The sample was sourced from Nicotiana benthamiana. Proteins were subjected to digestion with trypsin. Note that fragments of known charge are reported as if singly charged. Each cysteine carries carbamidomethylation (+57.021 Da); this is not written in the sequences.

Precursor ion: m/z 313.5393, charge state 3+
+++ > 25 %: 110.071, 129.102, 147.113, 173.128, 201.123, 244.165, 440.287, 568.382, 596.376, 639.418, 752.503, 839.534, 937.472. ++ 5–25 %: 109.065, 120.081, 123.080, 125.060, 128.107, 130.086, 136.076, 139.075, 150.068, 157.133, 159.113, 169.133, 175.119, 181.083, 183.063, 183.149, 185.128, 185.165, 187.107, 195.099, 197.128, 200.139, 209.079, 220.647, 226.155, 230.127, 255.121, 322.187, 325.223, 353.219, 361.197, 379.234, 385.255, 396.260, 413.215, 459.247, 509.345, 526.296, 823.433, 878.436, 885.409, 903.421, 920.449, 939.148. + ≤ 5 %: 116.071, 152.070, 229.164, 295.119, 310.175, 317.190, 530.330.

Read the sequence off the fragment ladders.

The precursor at m/z 313.5393 with charge 3+ has a neutral mass of 937.596 Da.

y-ion ladder, read starting at the C-terminus, from H2O plus a proton (19.018):
y1 147.113: +128.095 = K
y2 244.165: +97.052 = P
y4 440.287: +196.122 = a gap consistent with P + V
y5 568.382: +128.095 = K
y6 639.418: +71.036 = A
y7 752.503: +113.085 = L/I
y8 839.534: +87.031 = S
The last y ion falls 99.07 short of MH+, which corresponds to V

b series, N-terminal residue first, counted from a proton (1.007):
b2 187.107: +186.100 = a gap consistent with S + V
b 596.376: +409.269 = residues not identified by this step
Difference between MH+ less water and the last b ion: 324.22 = residues not identified by this step

Joining the ladders at b 596.376 and y 440.287: 97.05 = P
Joining the ladders at b 596.376 and y 244.165: 99.07 = V

The match is the peptide VSLAKPVPK. Its calculated mass is 937.596 Da. The steps do not tell L from I, so the letters chosen there are not shown by the ladders.

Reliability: almost certain
What each peak is:
- 129.102: y1-H2O
- 639.418: y6
- 244.165: y2
- 839.534: y8
- 440.287: y4
- 752.503: y7
- 568.382: y5
- 147.113: y1
- 596.376: b6
- 159.113: a2
- 226.155: y2-H2O
- 130.086: y1-NH3
- 187.107: b2
- 396.260: internal-AKPV
- 353.219: b4-H2O
- 325.223: y3-H2O
- 220.647: y4^2+